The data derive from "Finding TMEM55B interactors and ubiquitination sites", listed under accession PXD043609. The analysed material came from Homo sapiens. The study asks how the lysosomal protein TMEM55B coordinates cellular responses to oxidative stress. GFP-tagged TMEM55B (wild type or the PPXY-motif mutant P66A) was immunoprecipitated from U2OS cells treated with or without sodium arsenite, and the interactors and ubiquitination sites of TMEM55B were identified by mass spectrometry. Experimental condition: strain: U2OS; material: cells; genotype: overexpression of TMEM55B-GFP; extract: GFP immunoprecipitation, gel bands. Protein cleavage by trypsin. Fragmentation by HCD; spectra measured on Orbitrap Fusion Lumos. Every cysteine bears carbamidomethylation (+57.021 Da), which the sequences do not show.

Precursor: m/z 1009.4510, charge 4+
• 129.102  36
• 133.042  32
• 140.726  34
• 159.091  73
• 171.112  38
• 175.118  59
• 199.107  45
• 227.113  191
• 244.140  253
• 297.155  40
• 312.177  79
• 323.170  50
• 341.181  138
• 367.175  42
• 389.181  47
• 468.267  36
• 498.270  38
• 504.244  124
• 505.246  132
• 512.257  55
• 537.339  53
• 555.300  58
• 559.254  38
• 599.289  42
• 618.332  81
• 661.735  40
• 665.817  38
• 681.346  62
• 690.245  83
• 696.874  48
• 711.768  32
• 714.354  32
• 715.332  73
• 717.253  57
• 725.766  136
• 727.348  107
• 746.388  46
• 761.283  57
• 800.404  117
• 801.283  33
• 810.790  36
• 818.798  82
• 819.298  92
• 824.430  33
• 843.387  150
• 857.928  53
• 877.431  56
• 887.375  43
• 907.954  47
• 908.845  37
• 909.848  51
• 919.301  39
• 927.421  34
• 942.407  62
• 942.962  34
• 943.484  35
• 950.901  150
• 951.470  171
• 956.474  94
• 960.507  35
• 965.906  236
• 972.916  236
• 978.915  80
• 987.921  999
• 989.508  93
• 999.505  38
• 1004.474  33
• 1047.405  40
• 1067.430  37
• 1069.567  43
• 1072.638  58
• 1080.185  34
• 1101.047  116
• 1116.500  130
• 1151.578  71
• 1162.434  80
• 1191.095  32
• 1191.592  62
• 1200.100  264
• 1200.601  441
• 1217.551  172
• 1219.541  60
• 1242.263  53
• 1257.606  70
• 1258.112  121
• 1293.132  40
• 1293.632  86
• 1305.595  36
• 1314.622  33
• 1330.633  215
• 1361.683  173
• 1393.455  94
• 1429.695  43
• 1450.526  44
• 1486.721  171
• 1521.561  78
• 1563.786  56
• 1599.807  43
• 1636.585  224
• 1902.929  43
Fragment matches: 175.118 -> y1, 312.177 -> y2, 468.267 -> y4, 555.300 -> y5, 715.332 -> y6, 843.387 -> y7, 956.474 -> y8, 1116.500 -> y9, 1217.551 -> y10, 1330.633 -> y11, 665.817 -> y11++, 1429.695 -> y12, 1486.721 -> y13, 1599.807 -> y14, 800.404 -> y14++, 907.954 -> y16++, 951.470 -> y17++, 1101.047 -> y19++, 1151.578 -> y20++, 1200.100 -> y21++, 1257.606 -> y22++, 1293.132 -> y23++, 244.140 -> b2, 512.257 -> b5, 599.289 -> b6, 727.348 -> b7, 887.375 -> b8, 1047.405 -> b9, 1162.434 -> b10, 661.735 -> b11++, 690.245 -> b12++, 1450.526 -> b13, 725.766 -> b13++, 1521.561 -> b14, 761.283 -> b14++, 1636.585 -> b15, 818.798 -> b15++, 1067.430 -> b19++, 942.962 -> y17-NH3++, 999.505 -> y18-NH3++, 1191.095 -> y21-H2O++, 1191.592 -> y21-NH3++, 227.113 -> b2-NH3, 717.253 -> b13-NH3++, 908.845 -> b17-H2O++, 171.112 -> int. LG, 199.107 -> int. PT, 498.270 -> int. PTWL, 133.042 -> imm C(cam), 159.091 -> imm W, 819.298 -> b15++ M+1, 1200.601 -> y21++ M+1, 1258.112 -> y22++ M+1, 1293.632 -> y23++ M+1
Peptide candidates:
- SRPGNSQCCDCGAADPTWLSTNLGVLTCIQCSGVHR (confident, 99%)
Elemental formula: C162H260N54O57S5 | Monoisotopic mass: 4033.7710 Da | Mass error: +1.0 ppm | Share of listed intensity explained: 56% | Cleavages seen: 29 of 35 | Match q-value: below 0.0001 | Protein: Arf-GAP with SH3 domain, ANK repeat and PH domain-containing protein 3 (ASAP3, Q8TDY4) | Organism: Homo sapiens | Measured neutral mass: 4033.775 Da | Order not fixed by the main ion series: S1-R2, P3-N5, W18-L19, T21-N22, G33-V34